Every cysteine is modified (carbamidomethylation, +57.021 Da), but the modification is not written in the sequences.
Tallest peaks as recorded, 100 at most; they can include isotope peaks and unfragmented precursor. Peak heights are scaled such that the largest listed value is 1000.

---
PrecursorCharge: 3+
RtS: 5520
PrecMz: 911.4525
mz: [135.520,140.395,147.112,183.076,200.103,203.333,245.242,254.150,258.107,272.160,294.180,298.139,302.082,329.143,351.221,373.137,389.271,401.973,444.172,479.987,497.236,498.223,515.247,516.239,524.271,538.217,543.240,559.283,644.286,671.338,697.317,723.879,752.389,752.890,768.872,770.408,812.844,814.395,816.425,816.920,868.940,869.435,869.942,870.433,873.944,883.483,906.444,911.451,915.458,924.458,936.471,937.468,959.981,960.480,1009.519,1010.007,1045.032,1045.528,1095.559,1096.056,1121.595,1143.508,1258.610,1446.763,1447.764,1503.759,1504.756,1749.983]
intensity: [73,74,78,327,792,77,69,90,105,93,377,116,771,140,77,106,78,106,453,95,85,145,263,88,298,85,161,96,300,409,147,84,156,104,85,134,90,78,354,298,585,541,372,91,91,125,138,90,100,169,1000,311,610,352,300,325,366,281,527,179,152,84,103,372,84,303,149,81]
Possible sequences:
* AQEDVTAVATN[+0.9840]GAGPVETHLVFTEFK 98%
PTMs: deamidation on N11 | Formula: C121H186N30O42 | Monoisotopic mass: 2731.3341 Da | Precursor mass error: +0.6 ppm | Intensity explained: 60% | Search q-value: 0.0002 | Neutral mass: 2731.336 Da | Order not shown by the fragments: A1-Q2, G12-A13, P15-E17, T18-H19, T23-E24
Peak assignments: 147.11 y1; 294.18 y2; 524.27 y4; 671.34 y5; 770.41 y6; 883.48 y7; 1121.60 y9; 1446.76 y12; 723.88 y12++; 752.39 y13++; 816.43 y15++; 873.94 y16++; 924.46 y17++; 959.98 y18++; 1009.52 y19++; 1045.03 y20++; 1095.56 y21++; 200.10 b2; 329.14 b3; 444.17 b4; 543.24 b5; 644.29 b6; 814.40 b8; 915.46 y17-H2O++; 1258.61 y24-NH3++; 183.08 b2-NH3; 697.32 b7-H2O; 515.25 a5; 911.45 precursor+++; 254.15 GPV internal; 258.11 QE internal; 272.16 VTA internal; 373.14 QED internal; 752.89 y13++ 13C; 816.92 y15++ 13C; 960.48 y18++ 13C; 1045.53 y20++ 13C; 1096.06 y21++ 13C; 1447.76 y12 13C

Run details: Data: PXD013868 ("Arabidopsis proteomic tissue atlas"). The sample originates from Arabidopsis thaliana. Sample conditions: strain: Columbia-0; genotype: wild type. The proteins were cleaved with trypsin. Run on Q Exactive HF, fragmented with HCD.